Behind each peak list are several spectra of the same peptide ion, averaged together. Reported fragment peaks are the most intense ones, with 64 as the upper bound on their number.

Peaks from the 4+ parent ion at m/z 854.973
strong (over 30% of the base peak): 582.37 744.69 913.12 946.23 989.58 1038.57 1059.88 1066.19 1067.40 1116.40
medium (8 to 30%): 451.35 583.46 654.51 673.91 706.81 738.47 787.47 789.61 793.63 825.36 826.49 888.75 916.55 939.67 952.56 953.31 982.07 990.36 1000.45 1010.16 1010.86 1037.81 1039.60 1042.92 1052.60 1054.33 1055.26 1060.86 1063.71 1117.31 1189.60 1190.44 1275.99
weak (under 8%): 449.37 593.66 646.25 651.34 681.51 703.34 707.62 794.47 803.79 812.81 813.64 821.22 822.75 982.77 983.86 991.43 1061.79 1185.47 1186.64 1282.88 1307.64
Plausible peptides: {"[iTRAQ8plex]-AAAAVVVVLSHPDQIQDVIFGDEGVMK[iTRAQ8plex]": 0.99}
Elemental formula: C139[13C]14H250N38[15N]2O45S | Calculated monoisotopic mass: 3415.8635 Da | Share of listed intensity explained: 33% | Residues whose order the peaks leave open: A1-V6, V7-S10, H11-I15, I19-F20, G21-D22
Peak labels: b19++ or y17++ = 1116.40 | b18++ = 1059.88 | y2 = 582.37 | y17+++ = 744.69 | y1 = 451.35 | b15++ = 888.75 | y4 = 738.47 | b20++ = 1189.60 | b17++ = 1010.16 | b6 = 787.47 | b22++ = 1275.99 | b16++ = 952.56 | y2 13C = 583.46 | y3 = 681.51

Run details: This one is from Arabidopsis thaliana. Precursors were fragmented using CID. Fragment tolerance: 0.5 m/z.